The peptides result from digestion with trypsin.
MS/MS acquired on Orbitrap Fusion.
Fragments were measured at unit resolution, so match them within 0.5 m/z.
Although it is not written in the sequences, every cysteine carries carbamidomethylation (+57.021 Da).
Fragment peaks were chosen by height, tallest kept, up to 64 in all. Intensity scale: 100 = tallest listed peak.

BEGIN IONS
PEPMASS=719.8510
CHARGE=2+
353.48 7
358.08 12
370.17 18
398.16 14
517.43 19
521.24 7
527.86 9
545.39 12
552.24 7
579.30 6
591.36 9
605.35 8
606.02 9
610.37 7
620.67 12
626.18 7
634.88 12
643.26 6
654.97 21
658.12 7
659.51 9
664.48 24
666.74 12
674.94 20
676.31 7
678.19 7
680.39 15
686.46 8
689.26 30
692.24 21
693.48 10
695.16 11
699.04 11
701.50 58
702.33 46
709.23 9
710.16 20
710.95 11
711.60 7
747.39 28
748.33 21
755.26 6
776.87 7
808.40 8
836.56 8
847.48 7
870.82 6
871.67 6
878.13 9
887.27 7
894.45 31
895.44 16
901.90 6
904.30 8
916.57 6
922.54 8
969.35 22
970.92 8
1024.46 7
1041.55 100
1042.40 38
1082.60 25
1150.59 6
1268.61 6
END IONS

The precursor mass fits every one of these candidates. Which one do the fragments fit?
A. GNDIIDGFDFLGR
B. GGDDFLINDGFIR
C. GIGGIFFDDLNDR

Option C. Matched b and y ion counts: 0 for A, 1 for B and 12 for C.

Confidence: 99%
What each peak is: b5 = 398.16, y4 = 517.43, y8 2+ = 521.24, b6 = 545.39, y11 2+ = 634.88, a7 = 664.48, y6 = 747.39, y7 = 894.45, y7 iso1 = 895.44, b9 = 922.54, y8-NH3 = 1024.46, y8 = 1041.55, y8 iso1 = 1042.40, y11 = 1268.61